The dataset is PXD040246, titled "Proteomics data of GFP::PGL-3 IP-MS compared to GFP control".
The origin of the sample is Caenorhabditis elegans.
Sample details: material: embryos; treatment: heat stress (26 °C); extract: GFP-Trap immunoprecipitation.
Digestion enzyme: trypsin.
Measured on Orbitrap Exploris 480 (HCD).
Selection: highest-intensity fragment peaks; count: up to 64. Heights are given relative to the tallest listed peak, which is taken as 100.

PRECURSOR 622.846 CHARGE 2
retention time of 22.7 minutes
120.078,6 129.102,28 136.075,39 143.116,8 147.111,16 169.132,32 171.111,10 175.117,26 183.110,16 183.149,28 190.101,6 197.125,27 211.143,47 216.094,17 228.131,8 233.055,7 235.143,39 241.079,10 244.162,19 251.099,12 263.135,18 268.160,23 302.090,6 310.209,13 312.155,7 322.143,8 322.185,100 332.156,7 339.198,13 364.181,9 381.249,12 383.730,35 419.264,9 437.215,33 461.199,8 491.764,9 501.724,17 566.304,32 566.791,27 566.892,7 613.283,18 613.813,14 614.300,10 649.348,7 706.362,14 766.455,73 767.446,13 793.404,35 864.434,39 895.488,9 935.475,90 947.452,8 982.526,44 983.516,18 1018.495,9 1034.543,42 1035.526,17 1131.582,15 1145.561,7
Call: LPVAASGSNSTLK
Chance of being right: 99%
Theoretical neutral mass: 1243.6772 Da
Explained intensity: 34%
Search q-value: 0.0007
Protein match: Vacuolar fusion protein CCZ1 homolog (ccz-1, Q9XVL8)
Residues: 433-445
Residues whose order the peaks leave open: S8-L12
Fragment matches: 129.102: y1-H2O | 147.111: y1 | 183.149: a2 | 211.143: b2 | 310.209: b3 | 339.198: PVAA internal | 381.249: b4 | 566.304: y12²⁺ | 649.348: y6 | 706.362: y7 | 793.404: y8 | 864.434: y9 | 935.475: y10 | 1034.543: y11 | 1131.582: y12